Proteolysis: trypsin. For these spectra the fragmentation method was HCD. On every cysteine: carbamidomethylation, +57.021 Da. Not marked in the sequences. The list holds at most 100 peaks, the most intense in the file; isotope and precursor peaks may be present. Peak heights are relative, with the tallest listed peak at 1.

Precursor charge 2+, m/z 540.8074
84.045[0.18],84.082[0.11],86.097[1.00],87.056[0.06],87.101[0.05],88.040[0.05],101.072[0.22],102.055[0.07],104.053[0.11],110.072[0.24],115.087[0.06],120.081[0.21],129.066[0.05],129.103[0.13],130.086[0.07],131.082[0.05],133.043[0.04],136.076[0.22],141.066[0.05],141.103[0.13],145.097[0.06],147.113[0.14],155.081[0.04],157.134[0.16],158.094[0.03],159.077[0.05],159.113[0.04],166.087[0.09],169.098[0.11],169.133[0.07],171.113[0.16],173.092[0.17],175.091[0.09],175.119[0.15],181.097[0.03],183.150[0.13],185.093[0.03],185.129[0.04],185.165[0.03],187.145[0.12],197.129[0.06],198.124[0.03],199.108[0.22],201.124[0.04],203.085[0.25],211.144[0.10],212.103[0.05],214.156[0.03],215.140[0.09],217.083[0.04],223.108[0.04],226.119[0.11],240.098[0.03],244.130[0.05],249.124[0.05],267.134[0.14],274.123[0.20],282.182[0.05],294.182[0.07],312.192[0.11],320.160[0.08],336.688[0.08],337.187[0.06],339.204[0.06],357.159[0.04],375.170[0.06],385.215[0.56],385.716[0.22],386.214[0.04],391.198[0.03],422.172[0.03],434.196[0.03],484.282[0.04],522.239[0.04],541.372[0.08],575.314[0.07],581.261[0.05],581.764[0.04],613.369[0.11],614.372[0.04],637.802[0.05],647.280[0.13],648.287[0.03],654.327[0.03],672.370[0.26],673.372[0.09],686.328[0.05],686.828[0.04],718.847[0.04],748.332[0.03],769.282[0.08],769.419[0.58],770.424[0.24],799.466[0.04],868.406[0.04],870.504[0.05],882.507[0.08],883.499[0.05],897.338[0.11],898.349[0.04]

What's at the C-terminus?
Arginine, written R.

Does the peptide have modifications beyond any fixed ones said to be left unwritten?
Modifications to report: none.

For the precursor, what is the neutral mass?
Neutral mass = 2 × (m/z − 1.00728) = 1079.600 Da.

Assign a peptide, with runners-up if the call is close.
#1 TPLPPSEALR | confident

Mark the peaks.
imm L/I 86.097
y7+ 769.419
y7++ 385.215
y6+ 672.370
y7+ iso1 770.424
b2+ 199.108
y7++ iso1 385.716
imm E-H2O 84.045
a2+ 171.113
y1+ 175.119
b3+ 312.192
y6+ iso1 673.372
y6++ 336.688
y8+ 882.507
imm E 102.055
y5+ 575.314
b3-H2O+ 294.182
y6++ iso1 337.187
imm L/I iso1 87.101
y7++ iso2 386.214
y1-NH3+ 158.094
b2-H2O+ 181.097

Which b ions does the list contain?
b2 and b3.

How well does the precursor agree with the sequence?
The theoretical m/z is 540.8060, which gives an error of +2.5 ppm.

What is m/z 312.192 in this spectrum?
The signal at m/z 312.192 is annotated b3+: the first 3 residues (TPL), charge 1+.